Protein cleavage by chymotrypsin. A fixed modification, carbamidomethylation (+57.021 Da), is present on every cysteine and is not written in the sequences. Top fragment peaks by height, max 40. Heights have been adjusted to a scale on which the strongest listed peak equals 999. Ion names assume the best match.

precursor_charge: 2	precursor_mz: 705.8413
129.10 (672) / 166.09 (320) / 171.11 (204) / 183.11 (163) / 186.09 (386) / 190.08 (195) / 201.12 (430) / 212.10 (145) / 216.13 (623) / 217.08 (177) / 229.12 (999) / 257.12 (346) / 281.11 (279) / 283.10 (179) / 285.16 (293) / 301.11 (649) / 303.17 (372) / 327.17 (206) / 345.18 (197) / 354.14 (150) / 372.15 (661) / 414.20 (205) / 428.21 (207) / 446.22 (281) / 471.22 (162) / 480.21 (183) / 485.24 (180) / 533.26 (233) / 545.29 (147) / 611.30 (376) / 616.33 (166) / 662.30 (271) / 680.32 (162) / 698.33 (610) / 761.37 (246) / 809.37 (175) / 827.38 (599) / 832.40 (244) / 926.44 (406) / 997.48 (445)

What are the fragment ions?
166.09: y1, 171.11: internal-AV, 186.09: internal-GQ, 201.12: a2, 216.13: internal-SK, 217.08: internal-ES, 229.12: b2, 257.12: internal-GQA, 281.11: y2, 301.11: internal-DGQ, 327.17: internal-ESK-H2O, 345.18: internal-ESK, 372.15: internal-DGQA, 414.20: b4, 428.21: internal-QAVE, 446.22: internal-ESKT, 485.24: b5, 611.30: y5, 680.32: y6-H2O, 698.33: y6, 809.37: y7-H2O, 827.38: y7, 926.44: y8, 997.48: y9

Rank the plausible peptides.
  IDGQAVESKTTDF (confidence 99%)

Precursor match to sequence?
Since the calculated m/z is 705.8410, the error works out to +0.4 ppm.

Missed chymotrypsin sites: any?
None were missed.